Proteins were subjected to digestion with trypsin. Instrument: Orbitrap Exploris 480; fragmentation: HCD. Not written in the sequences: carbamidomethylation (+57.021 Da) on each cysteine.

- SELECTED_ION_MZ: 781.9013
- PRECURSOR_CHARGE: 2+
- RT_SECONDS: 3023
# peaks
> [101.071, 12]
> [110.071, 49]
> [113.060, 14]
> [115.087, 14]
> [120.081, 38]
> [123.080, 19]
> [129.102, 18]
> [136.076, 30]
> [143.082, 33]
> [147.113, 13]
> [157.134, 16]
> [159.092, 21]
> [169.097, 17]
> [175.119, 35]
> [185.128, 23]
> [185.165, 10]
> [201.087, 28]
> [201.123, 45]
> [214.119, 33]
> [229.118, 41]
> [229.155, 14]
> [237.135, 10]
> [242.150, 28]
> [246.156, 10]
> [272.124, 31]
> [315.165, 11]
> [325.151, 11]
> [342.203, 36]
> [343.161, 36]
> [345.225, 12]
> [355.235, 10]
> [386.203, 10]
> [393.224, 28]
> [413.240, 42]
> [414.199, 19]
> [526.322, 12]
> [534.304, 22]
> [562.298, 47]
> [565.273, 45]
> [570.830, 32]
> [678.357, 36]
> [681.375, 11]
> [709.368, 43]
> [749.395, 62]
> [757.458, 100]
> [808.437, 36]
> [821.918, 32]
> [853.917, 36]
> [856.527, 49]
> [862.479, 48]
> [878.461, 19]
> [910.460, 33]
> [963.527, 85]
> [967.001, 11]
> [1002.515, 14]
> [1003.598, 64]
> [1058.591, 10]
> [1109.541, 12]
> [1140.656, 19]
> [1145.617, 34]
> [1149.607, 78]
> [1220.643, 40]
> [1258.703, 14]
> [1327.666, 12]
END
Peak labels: [(963.527, "y9"), (1149.607, "y10"), (749.395, "y7"), (862.479, "y8"), (565.273, "y5"), (1220.643, "y11"), (120.081, "imm. F"), (678.357, "y6"), (343.161, "b4"), (175.119, "y1"), (143.082, "b2"), (214.119, "b3"), (272.124, "int. AAE"), (242.150, "int. ALG"), (393.224, "y3"), (159.092, "imm. W"), (414.199, "b5"), (115.087, "a2"), (325.151, "b4-H2O"), (315.165, "a4"), (355.235, "int. LALG"), (386.203, "a5")]
Top hit: AAAEAWTLALGDAFR, 0.99
PTMs: none | Calculated mass: 1561.7889 Da | Mass error: -0.5 ppm | Intensity explained: 40% | Bonds covered: 11 of 14 | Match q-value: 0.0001 | Residues the ladder does not order: G11-D12, A13-F14
Probably mixed in: DIIAILGM[+15.9949]DELSEEDKLVVAR, 3+, precursor 782.41. Ions: b2 229.118, y2 246.156, b3 342.203, y3 345.225, b4 413.240, b5 526.322, y9 1058.591, y10 1145.617, y11 1258.703